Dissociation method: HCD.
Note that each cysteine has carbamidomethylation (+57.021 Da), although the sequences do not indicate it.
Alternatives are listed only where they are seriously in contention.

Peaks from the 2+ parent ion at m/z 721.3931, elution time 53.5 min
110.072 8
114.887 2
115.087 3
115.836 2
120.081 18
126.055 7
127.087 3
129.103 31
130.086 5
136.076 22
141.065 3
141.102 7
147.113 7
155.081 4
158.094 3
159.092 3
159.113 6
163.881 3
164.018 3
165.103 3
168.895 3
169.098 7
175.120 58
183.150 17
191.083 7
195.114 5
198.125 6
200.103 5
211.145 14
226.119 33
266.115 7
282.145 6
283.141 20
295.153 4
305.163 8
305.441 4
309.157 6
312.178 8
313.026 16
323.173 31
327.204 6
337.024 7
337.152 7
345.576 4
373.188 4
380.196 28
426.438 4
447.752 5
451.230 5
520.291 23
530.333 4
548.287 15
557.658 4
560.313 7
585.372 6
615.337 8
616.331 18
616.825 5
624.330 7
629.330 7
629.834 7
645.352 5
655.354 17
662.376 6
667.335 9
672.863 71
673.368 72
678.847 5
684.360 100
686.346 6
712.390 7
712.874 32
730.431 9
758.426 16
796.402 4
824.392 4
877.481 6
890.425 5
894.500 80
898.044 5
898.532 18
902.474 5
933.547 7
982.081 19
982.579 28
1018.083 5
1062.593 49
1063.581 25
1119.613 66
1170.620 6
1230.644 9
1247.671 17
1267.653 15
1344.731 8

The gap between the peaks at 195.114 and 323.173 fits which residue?
The step is 128.059; glutamine (Q) has residue mass 128.059 and matches it.

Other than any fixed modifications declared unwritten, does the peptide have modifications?
No, none.

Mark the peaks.
m/z 684.360: y5
m/z 894.500: y7
m/z 673.368: y12^2 13C
m/z 672.863: y12^2
m/z 1119.613: y10
m/z 175.120: y1
m/z 1062.593: y9
m/z 226.119: int(PQ)
m/z 712.874: prec-NH3^2
m/z 323.173: b3
m/z 380.196: b4
m/z 520.291: a6
m/z 283.141: int(PQG)
m/z 120.081: Imm-F
m/z 1247.671: y11
m/z 183.150: int(PI-CO)
m/z 758.426: b8
m/z 548.287: b6
m/z 1267.653: b12
m/z 211.145: int(PI)
m/z 667.335: y5-NH3
m/z 730.431: a8
m/z 1230.644: y11-NH3
m/z 305.163: b3-H2O
m/z 110.072: Imm-H
m/z 312.178: y2
m/z 1344.731: y12
m/z 169.098: int(PA)
m/z 624.330: y11^2
m/z 141.102: int(PA-CO)
m/z 560.313: y10^2
m/z 712.390: prec-H2O^2
m/z 198.125: int(PQ-CO)
m/z 877.481: y7-NH3
m/z 451.230: int(PQGPA)
m/z 447.752: y7^2
m/z 195.114: b2
m/z 645.352: b7
m/z 295.153: y2-NH3
m/z 155.081: int(GP)
m/z 373.188: int(PFQ)
m/z 158.094: y1-NH3
m/z 127.087: int(GP-CO)

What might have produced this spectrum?
1. PPQGPAPIPFQHR | very high, 99%